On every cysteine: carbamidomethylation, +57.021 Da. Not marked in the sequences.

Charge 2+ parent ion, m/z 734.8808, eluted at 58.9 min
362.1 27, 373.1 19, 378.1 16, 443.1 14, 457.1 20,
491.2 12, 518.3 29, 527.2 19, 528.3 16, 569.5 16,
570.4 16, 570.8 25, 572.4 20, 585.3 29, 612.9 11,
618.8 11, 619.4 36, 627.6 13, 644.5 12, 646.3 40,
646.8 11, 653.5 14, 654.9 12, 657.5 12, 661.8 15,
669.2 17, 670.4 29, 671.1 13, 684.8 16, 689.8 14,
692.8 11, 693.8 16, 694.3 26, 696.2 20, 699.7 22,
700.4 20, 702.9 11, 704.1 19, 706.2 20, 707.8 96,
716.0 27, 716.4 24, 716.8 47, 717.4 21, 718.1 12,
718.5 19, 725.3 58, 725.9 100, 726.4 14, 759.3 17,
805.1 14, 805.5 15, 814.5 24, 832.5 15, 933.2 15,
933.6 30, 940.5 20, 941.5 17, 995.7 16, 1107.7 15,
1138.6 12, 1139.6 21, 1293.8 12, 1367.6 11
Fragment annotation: 362.1 (y3+) | 646.3 (y7+) | 832.5 (y9+) | 933.6 (y10+) | 373.1 (b4+) | 1107.7 (b12+) | 572.4 (y6-NH3+) | 716.4 (y8-NH3+) | 814.5 (y9-H2O+) | 619.4 (b6-H2O+) | 518.3 (y5+ or b5-H2O+) | 725.9 (prec-H2O++)
Match: STLAYTVSGAGVSQK - 90%
Molecular formula: C63H105N17O23
Intensity explained: 27%
Bonds covered: 5 of 14
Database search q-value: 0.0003
Protein's organism: Prymnesium parvum
Observed mass: 1467.747 Da

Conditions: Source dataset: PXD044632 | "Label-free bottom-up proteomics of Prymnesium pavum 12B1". The sample was taken from Prymnesium parvum. Digested with trypsin. Tandem mass spectra were obtained on Orbitrap Fusion by means of CID fragmentation. Fragment masses are of low resolution, good to about 0.5 m/z.